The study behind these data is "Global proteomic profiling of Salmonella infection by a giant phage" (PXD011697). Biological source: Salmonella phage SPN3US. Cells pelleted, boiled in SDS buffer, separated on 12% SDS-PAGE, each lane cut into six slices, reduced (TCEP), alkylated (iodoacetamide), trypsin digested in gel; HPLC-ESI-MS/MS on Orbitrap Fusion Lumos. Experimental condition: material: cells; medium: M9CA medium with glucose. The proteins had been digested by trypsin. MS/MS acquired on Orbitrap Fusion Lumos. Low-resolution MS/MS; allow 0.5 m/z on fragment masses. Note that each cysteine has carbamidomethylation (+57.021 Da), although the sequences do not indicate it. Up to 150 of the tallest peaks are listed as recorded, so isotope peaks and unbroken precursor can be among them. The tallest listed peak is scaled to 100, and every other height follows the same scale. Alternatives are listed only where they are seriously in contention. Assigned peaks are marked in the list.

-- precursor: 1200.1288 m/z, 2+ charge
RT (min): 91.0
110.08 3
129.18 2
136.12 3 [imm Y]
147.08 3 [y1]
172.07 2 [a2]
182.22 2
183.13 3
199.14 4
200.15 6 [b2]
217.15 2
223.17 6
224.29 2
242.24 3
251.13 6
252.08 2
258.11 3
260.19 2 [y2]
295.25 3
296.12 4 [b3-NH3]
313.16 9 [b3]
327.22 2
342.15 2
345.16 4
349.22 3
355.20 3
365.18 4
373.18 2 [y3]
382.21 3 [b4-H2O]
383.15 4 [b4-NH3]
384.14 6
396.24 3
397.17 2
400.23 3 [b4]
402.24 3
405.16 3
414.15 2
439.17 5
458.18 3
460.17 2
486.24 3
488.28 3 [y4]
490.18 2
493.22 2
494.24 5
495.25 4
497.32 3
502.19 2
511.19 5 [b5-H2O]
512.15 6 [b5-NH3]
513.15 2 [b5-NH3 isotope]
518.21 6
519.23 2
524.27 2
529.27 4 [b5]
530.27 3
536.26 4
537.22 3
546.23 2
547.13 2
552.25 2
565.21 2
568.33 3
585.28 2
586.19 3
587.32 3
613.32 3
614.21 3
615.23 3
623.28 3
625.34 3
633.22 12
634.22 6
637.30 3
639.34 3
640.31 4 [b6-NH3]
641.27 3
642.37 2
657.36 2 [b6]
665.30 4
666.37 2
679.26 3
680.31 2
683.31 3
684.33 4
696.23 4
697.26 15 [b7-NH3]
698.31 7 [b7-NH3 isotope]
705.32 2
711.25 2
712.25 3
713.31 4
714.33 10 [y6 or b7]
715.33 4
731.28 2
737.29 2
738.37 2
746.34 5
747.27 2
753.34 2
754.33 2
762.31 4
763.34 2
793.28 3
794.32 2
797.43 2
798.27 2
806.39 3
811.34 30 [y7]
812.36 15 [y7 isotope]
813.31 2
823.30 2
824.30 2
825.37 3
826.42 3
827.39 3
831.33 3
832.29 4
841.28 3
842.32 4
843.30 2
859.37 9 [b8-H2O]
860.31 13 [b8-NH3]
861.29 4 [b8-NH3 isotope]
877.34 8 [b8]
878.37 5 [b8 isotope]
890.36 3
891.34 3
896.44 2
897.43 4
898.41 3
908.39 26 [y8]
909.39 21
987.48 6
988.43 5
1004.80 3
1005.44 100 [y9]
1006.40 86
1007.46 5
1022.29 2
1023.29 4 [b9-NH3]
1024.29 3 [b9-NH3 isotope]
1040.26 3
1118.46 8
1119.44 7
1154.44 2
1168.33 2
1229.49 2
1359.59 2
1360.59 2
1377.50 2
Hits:
* QALSEQGYYLQLPPPPEDLLK (near certain, 98%)
Modifications: none | Molecular formula: C111H171N25O34 | Precursor error: +0.4 ppm | Share of listed intensity explained: 40% | Backbone bonds with an ion: 13 of 20 | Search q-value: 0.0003 | Observed mass: 2398.243 Da